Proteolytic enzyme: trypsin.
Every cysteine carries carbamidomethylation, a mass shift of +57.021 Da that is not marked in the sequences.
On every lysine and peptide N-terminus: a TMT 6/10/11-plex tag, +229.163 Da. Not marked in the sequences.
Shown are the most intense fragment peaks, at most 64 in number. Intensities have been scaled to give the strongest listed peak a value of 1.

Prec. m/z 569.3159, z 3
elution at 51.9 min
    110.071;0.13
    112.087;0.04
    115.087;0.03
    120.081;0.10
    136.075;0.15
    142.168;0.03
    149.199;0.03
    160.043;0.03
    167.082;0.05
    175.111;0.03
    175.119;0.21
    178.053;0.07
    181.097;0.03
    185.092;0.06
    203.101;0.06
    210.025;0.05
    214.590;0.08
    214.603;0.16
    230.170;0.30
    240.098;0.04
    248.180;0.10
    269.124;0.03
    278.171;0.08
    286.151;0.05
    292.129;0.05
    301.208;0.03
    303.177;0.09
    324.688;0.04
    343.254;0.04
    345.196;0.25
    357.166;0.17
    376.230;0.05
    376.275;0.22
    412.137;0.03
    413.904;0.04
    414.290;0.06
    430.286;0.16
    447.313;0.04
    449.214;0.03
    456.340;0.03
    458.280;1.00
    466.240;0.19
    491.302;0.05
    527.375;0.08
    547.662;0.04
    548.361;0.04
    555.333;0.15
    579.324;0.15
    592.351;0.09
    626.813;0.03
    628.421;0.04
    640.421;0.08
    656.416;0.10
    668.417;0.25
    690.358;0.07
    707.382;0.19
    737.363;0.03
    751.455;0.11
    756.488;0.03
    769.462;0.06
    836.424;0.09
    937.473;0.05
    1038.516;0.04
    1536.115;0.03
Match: DLPITTEQLYQR (prob. 0.99)
Modifications: only the fixed ones | Calculated mass: 1704.9249 Da | Neutral mass: 1704.926 Da
Labelled peaks: 112.09 -> R-NH3 immonium, 136.08 -> Y immonium, 175.12 -> y1, 185.09 -> TT-H2O internal, 203.10 -> TT internal, 230.17 -> tag ion, 286.15 -> y2-NH3, 292.13 -> YQ internal, 303.18 -> y2, 345.20 -> b1, 430.29 -> a2, 449.21 -> y3-NH3, 458.28 -> b2, 466.24 -> y3, 555.33 -> b3, 579.32 -> y4, 640.42 -> a4, 668.42 -> b4, 690.36 -> y5-NH3, 707.38 -> y5, 751.46 -> b5-H2O, 769.46 -> b5, 836.42 -> y6, 937.47 -> y7, 1038.52 -> y8